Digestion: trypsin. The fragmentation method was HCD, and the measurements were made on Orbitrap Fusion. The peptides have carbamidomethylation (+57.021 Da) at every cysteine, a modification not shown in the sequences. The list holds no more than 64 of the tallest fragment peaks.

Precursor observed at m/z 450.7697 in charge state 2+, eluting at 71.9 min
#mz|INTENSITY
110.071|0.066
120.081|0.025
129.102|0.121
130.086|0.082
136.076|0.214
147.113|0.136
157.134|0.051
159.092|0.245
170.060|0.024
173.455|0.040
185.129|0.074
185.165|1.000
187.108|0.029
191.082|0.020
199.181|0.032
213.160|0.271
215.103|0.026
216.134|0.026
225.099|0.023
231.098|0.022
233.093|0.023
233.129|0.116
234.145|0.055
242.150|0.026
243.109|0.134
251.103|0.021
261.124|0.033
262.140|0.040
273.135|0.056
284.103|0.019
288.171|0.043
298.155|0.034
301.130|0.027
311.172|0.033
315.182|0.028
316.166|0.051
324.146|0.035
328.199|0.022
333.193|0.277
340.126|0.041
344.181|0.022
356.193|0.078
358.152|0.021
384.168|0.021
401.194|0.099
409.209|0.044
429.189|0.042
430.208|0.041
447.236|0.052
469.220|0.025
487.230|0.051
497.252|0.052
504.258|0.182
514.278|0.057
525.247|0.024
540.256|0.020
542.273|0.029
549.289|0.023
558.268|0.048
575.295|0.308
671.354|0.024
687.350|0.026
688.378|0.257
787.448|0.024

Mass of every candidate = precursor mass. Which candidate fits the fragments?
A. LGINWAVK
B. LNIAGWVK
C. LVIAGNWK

It is C, LVIAGNWK. A count of matched b and y ions gives 2 for A, 2 for B and 8 for C.

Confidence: 0.99
Fragment matches: 129.102 [y1-H2O] | 130.086 [y1-NH3] | 147.113 [y1] | 157.134 [int(IA-CO)] | 159.092 [imm W] | 185.129 [int(IA)] | 185.165 [a2] | 213.160 [b2] | 242.150 [int(IAG)] | 243.109 [int(AGN)] | 273.135 [int(NW-CO)] | 301.130 [int(NW)] | 315.182 [y2-H2O] | 316.166 [y2-NH3] | 333.193 [y2] | 356.193 [int(IAGN)] | 358.152 [int(GNW)] | 429.189 [int(AGNW)] | 430.208 [y3-NH3] | 447.236 [y3] | 487.230 [y4-NH3] | 504.258 [y4] | 558.268 [y5-NH3] | 575.295 [y5] | 671.354 [y6-NH3] | 688.378 [y6] | 787.448 [y7]